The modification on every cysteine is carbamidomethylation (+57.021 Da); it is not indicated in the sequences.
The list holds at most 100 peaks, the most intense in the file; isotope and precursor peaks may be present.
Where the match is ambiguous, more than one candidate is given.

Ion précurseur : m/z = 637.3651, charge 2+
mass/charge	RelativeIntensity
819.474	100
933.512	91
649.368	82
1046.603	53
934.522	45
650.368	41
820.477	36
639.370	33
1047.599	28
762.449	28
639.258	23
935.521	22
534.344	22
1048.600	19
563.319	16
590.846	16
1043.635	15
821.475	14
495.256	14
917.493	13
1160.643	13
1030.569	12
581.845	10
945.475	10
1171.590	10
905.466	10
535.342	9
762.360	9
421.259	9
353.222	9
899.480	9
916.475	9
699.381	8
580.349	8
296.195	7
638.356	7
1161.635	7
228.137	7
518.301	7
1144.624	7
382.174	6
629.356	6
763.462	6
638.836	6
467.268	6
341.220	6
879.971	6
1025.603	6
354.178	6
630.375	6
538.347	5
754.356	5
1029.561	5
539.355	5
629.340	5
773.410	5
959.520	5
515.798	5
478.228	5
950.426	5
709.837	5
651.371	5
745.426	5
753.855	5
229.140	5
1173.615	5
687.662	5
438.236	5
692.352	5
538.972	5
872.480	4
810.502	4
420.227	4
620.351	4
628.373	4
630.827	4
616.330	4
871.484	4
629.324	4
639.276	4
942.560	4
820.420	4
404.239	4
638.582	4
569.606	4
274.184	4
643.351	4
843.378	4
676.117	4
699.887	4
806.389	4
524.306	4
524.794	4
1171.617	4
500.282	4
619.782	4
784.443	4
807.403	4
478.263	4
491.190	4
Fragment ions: 274.184 -> y2 +VR, 421.259 -> y3 +F, 534.344 -> y4 +L, 649.368 -> y5 +D, 762.449 -> y6 +I, 819.474 -> y7 +G, 933.512 -> y8 +N, 467.268 -> y8++, 1046.603 -> y9 +L, 1160.643 -> y10 +N, 228.137 -> b2 +LN, 341.220 -> b3 +L, 745.426 -> y6-NH3, 916.475 -> y8-NH3, 1029.561 -> y9-NH3, 438.236 -> b4-NH3, 495.256 -> b5-NH3, 628.373 -> prec-H2O++, 650.368 -> y5 isotope, 651.371 -> y5 2nd isotope, 820.477 -> y7 isotope, 821.475 -> y7 2nd isotope, 934.522 -> y8 isotope, 935.521 -> y8 2nd isotope, 1047.599 -> y9 isotope, 1048.600 -> y9 2nd isotope
Possible sequences:
1. LNLNGIDLFVR, probability 99%
Elemental formula: C58H96N16O16
Theoretical neutral mass: 1272.7190 Da
Share of listed intensity explained: 58%
Bonds covered: 9 of 10
Precursor neutral mass: 1272.716 Da
Residues the ladder does not order: V10-R11

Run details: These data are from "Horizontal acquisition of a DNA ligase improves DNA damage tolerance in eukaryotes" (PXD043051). Sample species: Adineta vaga. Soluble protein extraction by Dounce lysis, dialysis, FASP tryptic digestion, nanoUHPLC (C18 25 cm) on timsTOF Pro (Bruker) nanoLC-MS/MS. Recorded for this sample: material: whole animal soluble protein extract. Digestion protease: trypsin. The data come from timsTOF Pro.